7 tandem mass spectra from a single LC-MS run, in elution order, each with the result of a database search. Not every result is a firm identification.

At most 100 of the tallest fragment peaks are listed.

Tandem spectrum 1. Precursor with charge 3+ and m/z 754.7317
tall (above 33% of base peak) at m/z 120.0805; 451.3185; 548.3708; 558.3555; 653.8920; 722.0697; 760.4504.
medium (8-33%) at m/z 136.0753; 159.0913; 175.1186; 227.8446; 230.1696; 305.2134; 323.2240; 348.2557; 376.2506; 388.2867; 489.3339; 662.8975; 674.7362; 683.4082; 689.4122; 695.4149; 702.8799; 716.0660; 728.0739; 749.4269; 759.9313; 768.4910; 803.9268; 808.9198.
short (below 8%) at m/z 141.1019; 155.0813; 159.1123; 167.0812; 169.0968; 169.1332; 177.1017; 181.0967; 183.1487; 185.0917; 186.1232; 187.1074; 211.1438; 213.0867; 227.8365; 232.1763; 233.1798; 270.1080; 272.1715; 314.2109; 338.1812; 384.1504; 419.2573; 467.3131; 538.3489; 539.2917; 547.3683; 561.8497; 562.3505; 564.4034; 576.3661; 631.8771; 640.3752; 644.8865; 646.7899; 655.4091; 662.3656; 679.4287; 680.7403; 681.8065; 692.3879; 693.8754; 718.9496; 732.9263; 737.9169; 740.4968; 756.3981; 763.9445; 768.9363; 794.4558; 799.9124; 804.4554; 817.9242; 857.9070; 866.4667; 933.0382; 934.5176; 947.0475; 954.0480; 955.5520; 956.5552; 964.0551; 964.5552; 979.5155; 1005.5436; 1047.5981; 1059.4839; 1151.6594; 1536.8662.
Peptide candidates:
1. [TMTpro]-ALS[Phospho]PLPTRTT[Phospho]PDPK[TMTpro] (0.80)
2. [TMTpro]-ALS[Phospho]PLPTRT[Phospho]TPDPK[TMTpro] (0.15)
The peaks do not settle the modification site.
Organism: Homo sapiens
Fragment assignments, assuming the first: 305.2134: whole tag, 348.2557: a1, 376.2506: b1, 451.3185: y1, 489.3339: b2, 548.3708: y2, 558.3555: b3-H3PO4, 561.8497: b8-H3PO4 2+, 655.4091: b4-H3PO4, 702.8799: b10-H3PO4 2+, 722.0697: p-H3PO4 3+, 760.4504: y4, 768.4910: b5-H3PO4, 803.9268: y11 2+, 808.9198: b12-H3PO4 2+, 857.9070: b12 2+, 866.4667: b5

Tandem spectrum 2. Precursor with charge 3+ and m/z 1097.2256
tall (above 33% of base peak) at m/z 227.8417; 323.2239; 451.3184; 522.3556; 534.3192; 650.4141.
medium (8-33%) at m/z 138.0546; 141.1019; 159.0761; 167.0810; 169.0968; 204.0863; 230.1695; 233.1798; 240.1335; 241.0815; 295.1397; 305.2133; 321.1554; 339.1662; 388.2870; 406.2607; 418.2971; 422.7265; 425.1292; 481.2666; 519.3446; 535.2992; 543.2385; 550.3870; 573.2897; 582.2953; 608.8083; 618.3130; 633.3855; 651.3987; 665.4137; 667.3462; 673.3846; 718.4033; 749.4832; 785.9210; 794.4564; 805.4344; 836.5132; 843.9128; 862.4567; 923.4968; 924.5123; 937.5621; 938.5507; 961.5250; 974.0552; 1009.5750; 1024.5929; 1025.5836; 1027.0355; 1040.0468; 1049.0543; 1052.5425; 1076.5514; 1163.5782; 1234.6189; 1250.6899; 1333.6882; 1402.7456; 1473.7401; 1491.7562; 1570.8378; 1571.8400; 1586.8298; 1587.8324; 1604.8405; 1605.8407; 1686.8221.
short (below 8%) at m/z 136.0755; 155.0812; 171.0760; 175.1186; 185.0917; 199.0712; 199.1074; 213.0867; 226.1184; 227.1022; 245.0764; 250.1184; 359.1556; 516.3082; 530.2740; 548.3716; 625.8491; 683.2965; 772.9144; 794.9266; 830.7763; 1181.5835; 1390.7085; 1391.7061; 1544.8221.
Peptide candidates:
1. [TMTpro]-TQPSSGVDSAVGTLPATS[Phospho]PQSTSVQAK[TMTpro] (0.75)
2. [TMTpro]-TQPSSGVDSAVGTLPAT[Phospho]SPQSTSVQAK[TMTpro] (0.15)
The peaks do not settle the modification site.
Organism: Homo sapiens
Fragment assignments, assuming the first: 305.2133: whole tag, 359.1556: internal SGVD, 406.2607: b1, 451.3184: y1, 516.3082: b2-H2O, 522.3556: y2, 534.3192: b2, 543.2385: internal PSSGVD, 633.3855: y3-NH3, 650.4141: y3, 718.4033: b4, 749.4832: y4, 805.4344: b5, 836.5132: y5, 862.4567: b6, 937.5621: y6, 961.5250: b7, 1024.5929: y7, 1076.5514: b8, 1163.5782: b9, 1234.6189: b10, 1333.6882: b11, 1390.7085: b12, 1391.7061: b12 M+1, 1473.7401: b13-H2O, 1491.7562: b13, 1586.8298: b14-H2O, 1587.8324: b14-H2O M+1, 1604.8405: b14, 1605.8407: b14 M+1

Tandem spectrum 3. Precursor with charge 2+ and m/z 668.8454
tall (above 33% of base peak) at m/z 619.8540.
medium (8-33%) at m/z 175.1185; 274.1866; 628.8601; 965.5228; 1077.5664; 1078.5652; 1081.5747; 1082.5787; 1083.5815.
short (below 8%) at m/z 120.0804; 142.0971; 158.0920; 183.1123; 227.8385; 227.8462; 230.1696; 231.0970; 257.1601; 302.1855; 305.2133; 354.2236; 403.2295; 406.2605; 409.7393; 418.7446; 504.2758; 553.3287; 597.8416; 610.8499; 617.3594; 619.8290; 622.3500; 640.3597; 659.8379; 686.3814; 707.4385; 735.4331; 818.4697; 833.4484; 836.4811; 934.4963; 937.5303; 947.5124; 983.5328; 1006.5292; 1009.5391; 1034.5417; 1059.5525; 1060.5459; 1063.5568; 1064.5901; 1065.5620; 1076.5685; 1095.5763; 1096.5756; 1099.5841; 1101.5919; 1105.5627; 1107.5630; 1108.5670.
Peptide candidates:
1. [TMTpro]-TFS[Phospho]LTEVR (0.99)
Chemical formula: C50[13C]7H95N12[15N]2O20P; Precursor error: +0.2 ppm; Bonds covered: 7 of 7; Organism: Homo sapiens; Order not fixed by the main ion series: none
Fragment assignments: 120.0804: Imm-F, 158.0920: y1-NH3, 175.1185: y1, 231.0970: internal TE, 257.1601: y2-NH3, 274.1866: y2, 305.2133: whole tag, 403.2295: y3, 406.2605: b1, 504.2758: y4, 553.3287: b2, 617.3594: y5, 619.8540: p-H3PO4 2+, 622.3500: b3-H3PO4, 659.8379: p-H2O 2+, 686.3814: y6-H3PO4, 735.4331: b4-H3PO4, 833.4484: y7-H3PO4, 836.4811: b5-H3PO4, 965.5228: b6-H3PO4, 1064.5901: b7-H3PO4

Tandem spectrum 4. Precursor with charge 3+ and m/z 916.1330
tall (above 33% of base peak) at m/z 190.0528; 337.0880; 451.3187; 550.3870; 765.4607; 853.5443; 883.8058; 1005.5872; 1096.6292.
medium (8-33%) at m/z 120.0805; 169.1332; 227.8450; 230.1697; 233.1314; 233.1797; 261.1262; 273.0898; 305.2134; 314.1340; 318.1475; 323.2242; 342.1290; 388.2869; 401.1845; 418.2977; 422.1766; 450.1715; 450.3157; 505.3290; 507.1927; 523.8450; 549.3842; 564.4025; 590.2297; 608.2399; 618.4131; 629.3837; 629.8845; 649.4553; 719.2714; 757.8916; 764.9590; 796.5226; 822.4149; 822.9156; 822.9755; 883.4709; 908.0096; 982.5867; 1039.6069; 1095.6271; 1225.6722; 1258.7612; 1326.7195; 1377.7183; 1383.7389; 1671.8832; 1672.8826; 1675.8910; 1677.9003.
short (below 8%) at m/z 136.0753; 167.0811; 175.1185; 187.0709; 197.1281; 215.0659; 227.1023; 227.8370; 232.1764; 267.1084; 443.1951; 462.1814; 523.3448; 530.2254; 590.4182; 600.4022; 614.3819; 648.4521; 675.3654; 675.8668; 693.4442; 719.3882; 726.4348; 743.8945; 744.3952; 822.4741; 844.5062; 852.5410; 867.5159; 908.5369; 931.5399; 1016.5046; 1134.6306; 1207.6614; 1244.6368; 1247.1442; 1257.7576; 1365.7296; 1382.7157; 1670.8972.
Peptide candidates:
1. [TMTpro]-LSLPESTES[Phospho]FHEPSQELK[TMTpro] (0.80)
2. [TMTpro]-LSLPEST[Phospho]ESFHEPSQELK[TMTpro] (0.15)
The peaks do not settle the modification site.
Organism: Homo sapiens
Fragment assignments, assuming the first: 120.0805: Imm-F, 305.2134: whole tag, 314.1340: internal PES, 418.2977: b1, 451.3187: y1, 505.3290: b2, 564.4025: y2, 590.4182: a3, 600.4022: b3-H2O, 618.4131: b3, 693.4442: y3, 744.3952: y10-H3PO4 2+, 757.8916: b11-H3PO4 2+, 822.4149: b12-H3PO4 2+, 822.9156: b12-H3PO4 2+ M+1, 844.5062: b5, 883.4709: p-H3PO4 3+, 883.8058: p-H3PO4 3+ M+1, 908.5369: y5, 931.5399: b6, 1005.5872: y6, 1134.6306: y7, 1377.7183: b10-H3PO4

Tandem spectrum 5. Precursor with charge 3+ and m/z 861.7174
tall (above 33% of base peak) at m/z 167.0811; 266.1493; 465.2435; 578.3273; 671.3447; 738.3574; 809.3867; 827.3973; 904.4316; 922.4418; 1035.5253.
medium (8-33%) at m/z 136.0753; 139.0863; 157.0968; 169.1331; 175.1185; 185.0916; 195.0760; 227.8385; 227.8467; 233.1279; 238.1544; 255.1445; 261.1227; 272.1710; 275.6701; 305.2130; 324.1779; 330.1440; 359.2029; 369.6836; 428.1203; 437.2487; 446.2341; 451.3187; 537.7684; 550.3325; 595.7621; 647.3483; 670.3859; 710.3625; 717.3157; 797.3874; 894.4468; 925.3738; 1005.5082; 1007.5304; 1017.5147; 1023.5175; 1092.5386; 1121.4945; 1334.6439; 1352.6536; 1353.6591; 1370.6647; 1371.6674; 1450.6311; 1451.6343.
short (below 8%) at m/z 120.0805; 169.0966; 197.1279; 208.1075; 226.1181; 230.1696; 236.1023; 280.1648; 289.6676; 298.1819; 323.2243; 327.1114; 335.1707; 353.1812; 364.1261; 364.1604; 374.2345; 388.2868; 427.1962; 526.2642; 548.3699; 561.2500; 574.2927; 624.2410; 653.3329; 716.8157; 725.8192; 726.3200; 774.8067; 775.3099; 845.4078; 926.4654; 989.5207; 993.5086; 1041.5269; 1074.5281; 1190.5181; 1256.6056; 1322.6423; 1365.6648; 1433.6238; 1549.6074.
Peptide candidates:
1. [TMTpro]-C[Carbamidomethyl]IC[Carbamidomethyl]PSLPYS[Phospho]PVSS[Phospho]PQSSPR (0.90)
2. [TMTpro]-C[Carbamidomethyl]IC[Carbamidomethyl]PSLPYS[Phospho]PVS[Phospho]SPQSSPR (0.10)
The peaks do not settle the modification site.
Chemical formula: C98[13C]7H170N26[15N]2O39P2S2; Precursor error: +1.2 ppm; Bonds covered: 13 of 18; Organism: Homo sapiens; Order not fixed by the main ion series: P4-S5, P7-S9, P10-V11, S12-S13
Fragment assignments, assuming the first: 136.0753: Imm-Y, 157.0968: internal PS-CO, 167.0811: internal PS-H2O, 169.1331: internal PV-CO, 175.1185: y1, 185.0916: internal PS, 197.1279: internal PV, 226.1181: internal PQ, 233.1279: internal PY-CO, 255.1445: y2-NH3, 261.1227: internal PY, 272.1710: y2, 305.2130: whole tag, 359.2029: y3, 364.1261: internal S[Phospho]PV, 428.1203: internal PYS[Phospho], 437.2487: a1, 446.2341: y4, 465.2435: b1, 550.3325: a2, 561.2500: y10 2+, 574.2927: y5, 578.3273: b2, 595.7621: y11-H3PO4 2+, 624.2410: internal PYS[Phospho]PV, 653.3329: y6-H2O, 671.3447: y6, 710.3625: a3, 725.8192: y13-H3PO4 2+, 726.3200: y13-H3PO4 2+ M+1, 738.3574: b3, 774.8067: y13 2+, 775.3099: y13 2+ M+1, 827.3973: y8-H3PO4, 894.4468: a5, 904.4316: b5-H2O, 922.4418: b5, 925.3738: y8, 926.4654: y9-H3PO4, 1007.5304: a6, 1017.5147: b6-H2O, 1023.5175: y10-H3PO4, 1035.5253: b6, 1121.4945: y10, 1190.5181: y11-H3PO4, 1450.6311: y13-H3PO4, 1451.6343: y13-H3PO4 M+1

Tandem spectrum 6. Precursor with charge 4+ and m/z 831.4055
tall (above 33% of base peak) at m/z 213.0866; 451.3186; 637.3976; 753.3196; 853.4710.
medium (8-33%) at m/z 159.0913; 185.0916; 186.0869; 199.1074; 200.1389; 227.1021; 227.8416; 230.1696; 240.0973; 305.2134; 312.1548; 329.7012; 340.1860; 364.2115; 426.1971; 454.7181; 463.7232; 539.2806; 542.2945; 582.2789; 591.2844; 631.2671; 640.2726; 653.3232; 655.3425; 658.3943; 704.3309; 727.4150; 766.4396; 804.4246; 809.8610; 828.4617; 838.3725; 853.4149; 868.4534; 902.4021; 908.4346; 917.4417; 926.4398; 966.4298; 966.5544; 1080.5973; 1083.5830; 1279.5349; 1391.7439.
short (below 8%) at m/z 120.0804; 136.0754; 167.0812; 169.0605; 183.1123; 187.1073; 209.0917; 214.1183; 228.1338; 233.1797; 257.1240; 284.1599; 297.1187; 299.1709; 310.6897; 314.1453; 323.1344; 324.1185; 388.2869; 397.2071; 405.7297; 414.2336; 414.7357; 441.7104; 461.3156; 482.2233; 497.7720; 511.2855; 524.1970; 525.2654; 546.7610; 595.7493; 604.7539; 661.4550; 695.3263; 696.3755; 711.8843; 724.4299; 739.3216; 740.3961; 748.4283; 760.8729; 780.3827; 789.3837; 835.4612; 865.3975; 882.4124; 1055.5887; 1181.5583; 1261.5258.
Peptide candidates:
1. [TMTpro]-RQS[Phospho]ST[Phospho]PSAPELGQQPDVNISEWK[TMTpro] (0.70)
2. [TMTpro]-RQS[Phospho]S[Phospho]TPSAPELGQQPDVNISEWK[TMTpro] (0.25)
3. [TMTpro]-RQSS[Phospho]T[Phospho]PSAPELGQQPDVNISEWK[TMTpro] (0.05)
The peaks do not settle the modification site.
Organism: Homo sapiens
Fragment assignments, assuming the first: 159.0913: Imm-W, 167.0812: internal PS-H2O, 185.0916: internal PS, 186.0869: internal GQ, 199.1074: internal PE-CO, 200.1389: internal NI-CO, 209.0917: internal PE-H2O, 213.0866: internal PD, 214.1183: internal VN, 227.1021: internal PE, 228.1338: internal NI, 257.1240: internal QQ, 299.1709: internal LGQ, 305.2134: whole tag, 310.6897: y2-NH3 2+, 312.1548: internal PDV, 314.1453: internal GQQ, 329.7012: b3-H3PO4 2+, 340.1860: internal PEL, 397.2071: internal PELG, 414.2336: internal VNIS, 426.1971: internal PDVN, 451.3186: y1, 461.3156: b1, 463.7232: b5-H3PO4 2+, 482.2233: internal PSAPE, 525.2654: internal PELGQ, 539.2806: internal PDVNI, 591.2844: b8-H3PO4 2+, 595.7493: b7-H2O 2+, 604.7539: b7 2+, 631.2671: b8-H2O 2+, 637.3976: y2, 640.2726: b8 2+, 653.3232: internal PELGQQ, 658.3943: b3-H3PO4, 696.3755: y9 2+, 704.3309: b10-H3PO4 2+, 748.4283: y3-H2O, 753.3196: b10 2+, 760.8729: b11-H3PO4 2+, 766.4396: y3, 789.3837: b12-H3PO4 2+, 809.8610: b11 2+, 835.4612: y4-H2O, 838.3725: b12 2+, 853.4149: b13-H3PO4 2+, 853.4710: y4, 902.4021: b13 2+, 917.4417: b14-H3PO4 2+, 926.4398: b5-H3PO4, 966.4298: b14 2+, 966.5544: y5, 1080.5973: y6, 1181.5583: b8-H3PO4, 1261.5258: b8-H2O, 1279.5349: b8, 1391.7439: y9

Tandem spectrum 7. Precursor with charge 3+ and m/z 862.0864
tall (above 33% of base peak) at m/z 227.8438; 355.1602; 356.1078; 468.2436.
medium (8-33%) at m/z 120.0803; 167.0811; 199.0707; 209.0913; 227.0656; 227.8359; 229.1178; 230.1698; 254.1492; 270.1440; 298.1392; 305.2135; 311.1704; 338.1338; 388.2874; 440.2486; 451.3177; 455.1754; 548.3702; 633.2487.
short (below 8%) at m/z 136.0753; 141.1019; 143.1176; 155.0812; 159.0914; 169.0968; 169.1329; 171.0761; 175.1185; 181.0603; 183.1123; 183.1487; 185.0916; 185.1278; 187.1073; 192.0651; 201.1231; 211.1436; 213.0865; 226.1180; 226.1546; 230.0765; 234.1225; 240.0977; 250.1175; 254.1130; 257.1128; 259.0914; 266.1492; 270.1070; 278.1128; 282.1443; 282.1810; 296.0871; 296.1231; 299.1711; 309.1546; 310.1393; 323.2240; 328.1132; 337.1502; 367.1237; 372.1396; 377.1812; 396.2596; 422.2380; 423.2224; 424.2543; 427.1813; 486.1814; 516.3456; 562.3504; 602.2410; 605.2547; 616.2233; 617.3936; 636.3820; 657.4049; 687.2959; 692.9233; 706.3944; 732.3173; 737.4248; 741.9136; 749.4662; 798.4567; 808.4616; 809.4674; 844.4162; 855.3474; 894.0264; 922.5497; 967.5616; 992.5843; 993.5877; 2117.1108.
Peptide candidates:
1. [Acetyl]-S[Phospho]DEVFSTTLAYTK[TMTpro]S[Phospho]PK[TMTpro] (0.95)
Chemical formula: C97[13C]14H178N20[15N]4O41P2; Precursor error: -1.3 ppm; Bonds covered: 5 of 15; Organism: Homo sapiens; Order not fixed by the main ion series: S1-T8, Y11-S14
Fragment assignments: 120.0803: Imm-F, 136.0753: Imm-Y, 227.0656: b2-H3PO4, 305.2135: whole tag, 356.1078: b3-H3PO4, 451.3177: y1, 455.1754: b4-H3PO4, 548.3702: y2, 602.2410: b5-H3PO4, 617.3936: y3-H3PO4, 657.4049: y6-H3PO4 2+, 692.9233: y7-H3PO4 2+, 706.3944: y6 2+, 741.9136: y7 2+, 749.4662: y8-H3PO4 2+, 798.4567: y8 2+, 894.0264: y11-H3PO4 2+, 967.5616: y12-H3PO4 2+

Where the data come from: The sample derives from Homo sapiens. Cell pellets lysed in guanidine HCl, reduced, alkylated, LysC/trypsin digested, TMTpro 18-plex labelled and pooled; TiO2 phosphopeptide enrichment with flow-through kept; high-pH reversed-phase fractionation; Orbitrap LC-MS/MS with HCD MS2. Sample details: method: TMTpro 18-plex, Orbitrap HCD MS2. Digestion protease: trypsin. Fragmented using HCD.